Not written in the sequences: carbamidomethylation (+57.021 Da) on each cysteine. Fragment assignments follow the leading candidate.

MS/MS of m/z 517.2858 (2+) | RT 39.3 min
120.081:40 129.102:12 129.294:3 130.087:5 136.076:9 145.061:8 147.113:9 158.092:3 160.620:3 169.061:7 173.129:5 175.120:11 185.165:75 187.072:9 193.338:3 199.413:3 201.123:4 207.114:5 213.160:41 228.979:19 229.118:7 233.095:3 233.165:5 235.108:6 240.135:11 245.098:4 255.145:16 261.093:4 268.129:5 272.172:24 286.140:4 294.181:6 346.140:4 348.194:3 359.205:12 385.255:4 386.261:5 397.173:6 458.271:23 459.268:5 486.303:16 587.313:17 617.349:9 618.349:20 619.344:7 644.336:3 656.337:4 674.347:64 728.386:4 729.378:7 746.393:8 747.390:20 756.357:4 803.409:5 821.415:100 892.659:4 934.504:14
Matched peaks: 175.120 [y1 +R], 272.172 [y2 +P], 359.205 [y3 +S], 458.271 [y4 +V], 587.313 [y5 +E], 674.347 [y6 +S], 821.415 [y7 +F], 934.504 [y8 +L], 213.160 [b2 +VL], 158.092 [y1-NH3], 255.145 [y2-NH3], 656.337 [y6-H2O], 803.409 [y7-H2O], 185.165 [a2], 201.123 [int. EV-CO], 207.114 [int. FS-CO], 229.118 [int. EV], 235.108 [int. FS], 348.194 [int. LFS], 120.081 [immonium F]
Suggested sequence: VLFSEVSPR
Certainty: 99%
Could also be: none close
Modifications: none
Precursor mass error: -3.2 ppm
Intensity explained: 65%
Cleavages seen: 8 of 8
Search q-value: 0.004

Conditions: Conditions of this sample: organism: Metallosphaera javensis; material: whole cells; treatment: none (host monoculture). enzyme=trypsin. Acquired on Orbitrap Exploris 480 with HCD.